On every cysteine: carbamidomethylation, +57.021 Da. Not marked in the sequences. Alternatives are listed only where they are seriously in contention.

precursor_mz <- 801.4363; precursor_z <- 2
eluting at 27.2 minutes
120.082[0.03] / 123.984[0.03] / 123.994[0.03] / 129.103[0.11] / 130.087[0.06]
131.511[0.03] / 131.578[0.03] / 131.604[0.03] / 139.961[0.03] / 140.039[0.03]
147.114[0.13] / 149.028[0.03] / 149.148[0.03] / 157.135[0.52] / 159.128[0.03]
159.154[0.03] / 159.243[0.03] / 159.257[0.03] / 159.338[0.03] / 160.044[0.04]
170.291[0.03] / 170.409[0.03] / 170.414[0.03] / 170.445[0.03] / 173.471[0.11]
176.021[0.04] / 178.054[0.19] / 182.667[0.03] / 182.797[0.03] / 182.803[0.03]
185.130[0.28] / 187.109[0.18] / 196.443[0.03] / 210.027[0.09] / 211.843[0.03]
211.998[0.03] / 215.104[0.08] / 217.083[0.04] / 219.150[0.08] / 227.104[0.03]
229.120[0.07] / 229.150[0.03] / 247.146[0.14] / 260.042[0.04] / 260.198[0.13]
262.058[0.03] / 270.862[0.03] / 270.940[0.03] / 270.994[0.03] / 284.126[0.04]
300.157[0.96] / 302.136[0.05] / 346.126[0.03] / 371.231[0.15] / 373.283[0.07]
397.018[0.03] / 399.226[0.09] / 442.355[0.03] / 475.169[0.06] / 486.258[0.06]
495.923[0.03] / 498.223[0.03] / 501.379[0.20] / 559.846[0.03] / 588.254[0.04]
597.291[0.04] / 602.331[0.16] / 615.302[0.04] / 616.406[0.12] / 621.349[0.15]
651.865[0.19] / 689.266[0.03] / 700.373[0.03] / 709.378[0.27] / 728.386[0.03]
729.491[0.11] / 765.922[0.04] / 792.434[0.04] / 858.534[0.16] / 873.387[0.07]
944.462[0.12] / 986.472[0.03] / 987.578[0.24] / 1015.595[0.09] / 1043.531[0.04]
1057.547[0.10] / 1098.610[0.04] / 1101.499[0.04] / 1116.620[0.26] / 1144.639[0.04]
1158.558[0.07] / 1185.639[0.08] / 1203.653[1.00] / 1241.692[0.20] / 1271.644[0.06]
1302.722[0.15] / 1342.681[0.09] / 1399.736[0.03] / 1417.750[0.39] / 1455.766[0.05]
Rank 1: AIDVSEEEIDKLLK - very high
Molecular formula: C70H120N16O26
Theoretical neutral mass: 1600.8560 Da
Bonds covered: 13 of 13
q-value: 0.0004
Source protein: Trigger factor (tig, Q1PW16)
Residues: 133-146
Measured neutral mass: 1600.858 Da
Residues whose order the peaks leave open: none
Labelled peaks: y1-18 (129.10), y1-17 (130.09), y1 (147.11), a2 (157.14), b2 (185.13), internal VS (187.11), internal DV (215.10), internal SE (217.08), internal ID (229.12), y2 (260.20), internal DVS-18 (284.13), b3 (300.16), internal DVS (302.14), internal SEE (346.13), a4 (371.23), y3 (373.28), b4 (399.23), internal SEEE (475.17), b5 (486.26), y4 (501.38), b6-18 (597.29), y10(2+) (602.33), b6 (615.30), y5 (616.41), y11(2+) (651.87), y12-18(2+) (700.37), y12(2+) (709.38), b13(2+) (728.39), y6 (729.49), y13(2+) (765.92), precursor-18(2+) (792.43), y7 (858.53), b8 (873.39), b9 (986.47), y8 (987.58), y9-18 (1098.61), b10 (1101.50), y9 (1116.62), y10-18 (1185.64), y10 (1203.65), y11 (1302.72), b12 (1342.68), y12-18 (1399.74), y12 (1417.75), b13 (1455.77)

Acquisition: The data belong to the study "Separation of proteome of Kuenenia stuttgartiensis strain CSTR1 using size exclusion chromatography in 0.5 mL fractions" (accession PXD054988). Origin (species): Candidatus Kuenenia stuttgartensis. Proteolytic enzyme: trypsin. Peptides were fragmented with HCD and the spectra were recorded on Orbitrap Fusion.